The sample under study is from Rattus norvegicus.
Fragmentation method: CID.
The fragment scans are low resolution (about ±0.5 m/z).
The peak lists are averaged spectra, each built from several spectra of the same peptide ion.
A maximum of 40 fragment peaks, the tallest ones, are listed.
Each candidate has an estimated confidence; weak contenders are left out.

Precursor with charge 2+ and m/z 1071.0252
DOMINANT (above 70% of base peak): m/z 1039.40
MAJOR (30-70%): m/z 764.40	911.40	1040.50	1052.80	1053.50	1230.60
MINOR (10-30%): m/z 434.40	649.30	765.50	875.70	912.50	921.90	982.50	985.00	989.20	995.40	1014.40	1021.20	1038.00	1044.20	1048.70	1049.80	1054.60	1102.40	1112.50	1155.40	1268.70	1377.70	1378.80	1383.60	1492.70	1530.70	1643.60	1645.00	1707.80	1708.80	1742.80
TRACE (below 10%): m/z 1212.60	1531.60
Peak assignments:
434.40,y4
649.30,y6
764.40,y7
765.50,y7 13C
911.40,y8
912.50,y8 13C
921.90,y17++
982.50,y9
1039.40,y10
1040.50,y10 13C
1102.40,b10
1212.60,b12-H2O
1230.60,b12
1268.70,y12
1377.70,b13
1378.80,b13 13C
1383.60,y13
1492.70,b14
1530.70,y14
1531.60,y14 13C
1707.80,b16
1708.80,b16 13C
1742.80,y16
Match: EVAVVLM(+15.99)DTQGAFDSQSTVK
Confidence in the match: 0.99
Alternative assignments: none found
PTMs: oxidation on M7 | Monoisotopic mass: 2140.0358 Da | Share of listed intensity explained: 64% | Cleavages seen: 11 of 19 | Source protein: Atlastin-3 (Atl3, Q0ZHH6) | Species: Rattus norvegicus